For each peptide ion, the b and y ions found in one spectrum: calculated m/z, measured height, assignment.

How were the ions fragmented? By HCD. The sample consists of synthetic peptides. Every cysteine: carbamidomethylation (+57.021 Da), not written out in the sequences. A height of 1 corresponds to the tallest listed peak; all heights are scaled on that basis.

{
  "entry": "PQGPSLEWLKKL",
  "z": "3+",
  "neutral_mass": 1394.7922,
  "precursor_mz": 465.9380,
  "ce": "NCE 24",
  "mzs": [132.102, 226.119, 251.192, 260.197, 283.140, 344.231, 388.292, 408.753, 465.295, 467.225, 501.376, 508.811, 557.337, 580.309, 585.848, 632.856, 649.877, 687.455, 709.352, 816.498, 895.431, 929.582, 1008.515, 1016.614],
  "intensities": [0.15, 0.34, 0.03, 0.16, 0.05, 0.33, 0.18, 0.11, 0.17, 0.25, 0.20, 0.02, 0.12, 0.21, 1.00, 0.16, 0.27, 0.31, 0.23, 0.12, 0.03, 0.01, 0.03, 0.02],
  "ion": ["y1", "b2", "y4^2+", "y2", "b3", "y5^2+", "y3", "y6^2+", "y7^2+", "b5", "y4", "y8^2+", "y9^2+", "b6", "y10^2+", "b11^2+", "y11^2+", "y5", "b7", "y6", "b8", "y7", "b9", "y8"]
}

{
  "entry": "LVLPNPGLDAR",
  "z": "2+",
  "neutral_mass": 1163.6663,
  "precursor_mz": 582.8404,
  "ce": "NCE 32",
  "mzs": [175.119, 213.160, 246.156, 314.674, 326.244, 361.183, 371.696, 420.222, 423.297, 474.267, 476.764, 531.289, 537.340, 628.341, 742.384, 839.437, 952.521, 1051.589],
  "intensities": [0.02, 0.76, 0.29, 0.08, 0.06, 0.03, 0.04, 0.43, 0.01, 0.01, 0.25, 0.04, 0.01, 0.60, 0.11, 1.00, 0.16, 0.01],
  "ion": ["y1", "b2", "y2", "y6^2+", "b3", "y3", "y7^2+", "y8^2+", "b4", "y4", "y9^2+", "y5", "b5", "y6", "y7", "y8", "y9", "y10"]
}

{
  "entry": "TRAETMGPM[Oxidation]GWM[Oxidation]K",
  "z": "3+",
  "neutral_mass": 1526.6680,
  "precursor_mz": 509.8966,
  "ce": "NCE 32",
  "mzs": [147.113, 258.156, 294.148, 329.193, 391.172, 419.683, 422.703, 458.236, 480.228, 485.203, 537.249, 559.283, 684.284, 690.324, 747.345, 781.337, 838.359],
  "intensities": [0.25, 0.02, 0.16, 0.02, 0.66, 0.32, 0.02, 0.35, 0.07, 0.06, 0.49, 0.98, 0.25, 0.46, 1.00, 0.24, 0.32],
  "ion": ["y1", "b2", "y2", "b3", "y6^2+", "y7^2+", "b8^2+", "b4", "y3", "y8^2+", "y4", "b5", "y5", "b6", "b7", "y6", "y7"]
}

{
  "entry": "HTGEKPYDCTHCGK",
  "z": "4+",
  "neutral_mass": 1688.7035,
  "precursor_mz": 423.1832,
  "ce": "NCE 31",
  "mzs": [147.113, 204.134, 239.114, 364.165, 379.820, 381.655, 425.178, 439.168, 484.540, 501.224, 515.207, 518.222, 520.700, 553.273, 569.226, 602.271, 726.306, 762.302, 877.329],
  "intensities": [0.17, 0.15, 0.58, 0.53, 1.00, 0.18, 0.49, 0.31, 0.19, 0.40, 0.16, 0.32, 0.56, 0.19, 0.96, 0.20, 0.15, 0.25, 0.36],
  "ion": ["y1", "y2", "b2", "y3", "y9^3+", "y6^2+", "b4", "y7^2+", "y12^3+", "y4", "b13^3+", "y13^3+", "y8^2+", "b5", "y9^2+", "y5", "y12^2+", "y6", "y7"]
}

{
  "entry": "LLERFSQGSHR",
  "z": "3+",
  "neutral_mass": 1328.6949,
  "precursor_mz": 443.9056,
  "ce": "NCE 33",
  "mzs": [156.593, 175.119, 200.109, 227.175, 228.619, 256.663, 312.178, 336.165, 399.210, 409.699, 456.231, 487.749, 512.319, 552.271, 584.290, 608.813, 659.388, 671.322, 746.420, 818.390, 874.478],
  "intensities": [0.01, 0.18, 0.01, 0.04, 0.01, 0.01, 0.03, 0.01, 0.03, 0.01, 0.17, 0.13, 0.01, 0.90, 0.04, 1.00, 0.01, 0.04, 0.02, 0.06, 0.01],
  "ion": ["y2^2+", "y1", "y3^2+", "b2", "y4^2+", "b4^2+", "y2", "y6^2+", "y3", "y7^2+", "y4", "y8^2+", "b4", "y9^2+", "y5", "y10^2+", "b5", "y6", "b6", "y7", "b7"]
}

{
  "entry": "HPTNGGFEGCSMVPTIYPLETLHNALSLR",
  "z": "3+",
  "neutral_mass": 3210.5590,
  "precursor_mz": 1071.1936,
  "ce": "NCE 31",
  "mzs": [175.119, 235.119, 449.196, 559.356, 572.727, 638.248, 673.399, 682.388, 687.782, 763.920, 810.458, 840.363, 897.385, 919.512, 923.542, 1024.590, 1144.448, 1153.632, 1266.716, 1275.488, 1363.769, 1374.557, 1526.833, 1838.017],
  "intensities": [0.07, 0.25, 0.09, 0.09, 0.08, 0.10, 0.18, 0.38, 0.08, 0.20, 0.22, 0.09, 0.12, 0.19, 0.12, 0.16, 0.15, 0.11, 0.12, 0.22, 1.00, 0.31, 0.22, 0.30],
  "ion": ["y1", "b2", "b9^2+", "y5", "b11^2+", "b12^2+", "y6", "y12^2+", "b13^2+", "y13^2+", "y7", "b8", "b9", "y16^2+", "y8", "y9", "b11", "y10", "y11", "b12", "y12", "b13", "y13", "y16"]
}

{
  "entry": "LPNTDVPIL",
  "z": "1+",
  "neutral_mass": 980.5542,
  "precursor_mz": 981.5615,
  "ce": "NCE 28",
  "mzs": [211.144, 245.186, 325.187, 342.239, 426.235, 441.307, 541.262, 640.330, 657.382, 737.383, 850.467, 868.477],
  "intensities": [0.09, 0.01, 0.04, 0.21, 0.05, 0.05, 0.43, 1.00, 0.01, 0.05, 0.11, 0.04],
  "ion": ["b2", "y2", "b3", "y3", "b4", "y4", "b5", "b6", "y6", "b7", "b8", "y8"]
}

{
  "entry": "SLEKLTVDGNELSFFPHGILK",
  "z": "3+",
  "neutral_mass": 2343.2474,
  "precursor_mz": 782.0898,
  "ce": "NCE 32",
  "mzs": [147.113, 187.144, 201.123, 260.197, 284.184, 330.166, 332.711, 406.245, 430.302, 458.261, 529.280, 567.361, 571.345, 593.801, 664.414, 672.393, 693.859, 771.461, 811.482, 836.938, 886.488, 887.462, 943.509, 958.551, 986.494, 1045.583, 1057.552, 1099.578, 1158.667, 1186.595],
  "intensities": [0.28, 0.11, 0.44, 0.15, 0.06, 0.08, 0.09, 0.07, 0.22, 0.08, 0.07, 0.17, 0.24, 0.26, 1.00, 0.18, 0.06, 0.17, 0.42, 0.04, 0.11, 0.08, 0.12, 0.37, 0.12, 0.85, 0.15, 0.04, 0.21, 0.26],
  "ion": ["y1", "y3^2+", "b2", "y2", "y5^2+", "b3", "y6^2+", "y7^2+", "y4", "b4", "b10^2+", "y5", "b5", "b11^2+", "y6", "b6", "b13^2+", "b7", "y7", "y15^2+", "b8", "y16^2+", "b9", "y8", "b18^2+", "y9", "b10", "b20^2+", "y10", "b11"]
}

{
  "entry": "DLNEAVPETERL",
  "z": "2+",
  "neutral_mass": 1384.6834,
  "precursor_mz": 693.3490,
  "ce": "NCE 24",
  "mzs": [132.102, 229.118, 288.203, 343.161, 372.698, 417.246, 472.204, 518.293, 543.241, 579.293, 627.802, 635.836, 642.309, 647.336, 744.389, 843.457, 914.494, 1043.537, 1157.580],
  "intensities": [0.01, 0.03, 0.01, 0.05, 0.01, 0.01, 0.08, 0.02, 0.21, 0.02, 0.01, 0.01, 0.18, 0.01, 1.00, 0.16, 0.12, 0.04, 0.02],
  "ion": ["y1", "b2", "y2", "b3", "y6^2+", "y3", "b4", "y4", "b5", "y10^2+", "b11^2+", "y11^2+", "b6", "y5", "y6", "y7", "y8", "y9", "y10"]
}